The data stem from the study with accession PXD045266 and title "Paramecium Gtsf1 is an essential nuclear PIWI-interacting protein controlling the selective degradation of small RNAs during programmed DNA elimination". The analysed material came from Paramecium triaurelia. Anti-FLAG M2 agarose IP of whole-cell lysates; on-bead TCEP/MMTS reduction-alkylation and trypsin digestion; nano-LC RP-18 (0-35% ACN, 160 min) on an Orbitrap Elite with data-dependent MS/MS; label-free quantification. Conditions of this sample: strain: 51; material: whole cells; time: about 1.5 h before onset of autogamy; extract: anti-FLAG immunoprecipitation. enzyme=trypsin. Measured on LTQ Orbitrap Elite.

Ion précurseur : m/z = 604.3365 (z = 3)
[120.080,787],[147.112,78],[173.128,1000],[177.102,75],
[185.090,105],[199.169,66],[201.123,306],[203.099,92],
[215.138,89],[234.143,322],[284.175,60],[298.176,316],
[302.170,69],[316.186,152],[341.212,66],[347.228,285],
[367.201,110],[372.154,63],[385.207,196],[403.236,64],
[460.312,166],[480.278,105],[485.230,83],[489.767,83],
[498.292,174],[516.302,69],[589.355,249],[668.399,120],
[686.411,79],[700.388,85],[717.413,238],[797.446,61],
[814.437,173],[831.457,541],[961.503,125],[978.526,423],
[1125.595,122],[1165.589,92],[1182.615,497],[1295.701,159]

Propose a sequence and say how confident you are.
SITTLLGFFNQEILSK
Est. probability: 99%
Other candidates: none close

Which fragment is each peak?
120.080 is imm F, 147.112 is y1, 173.128 is a2, 201.123 is b2, 215.138 is int. IT, 234.143 is y2, 298.176 is int. ITT-H2O, 302.170 is b3, 316.186 is int. ITT, 347.228 is y3, 372.154 is int. NQE, 385.207 is b4-H2O, 460.312 is y4, 489.767 is y8²⁺, 498.292 is b5-H2O, 516.302 is b5, 589.355 is y5, 668.399 is b7-H2O, 686.411 is b7, 700.388 is y6-NH3, 717.413 is y6, 814.437 is y7-NH3, 831.457 is y7, 961.503 is y8-NH3, 978.526 is y8, 1125.595 is y9, 1165.589 is y10-NH3, 1182.615 is y10, 1295.701 is y11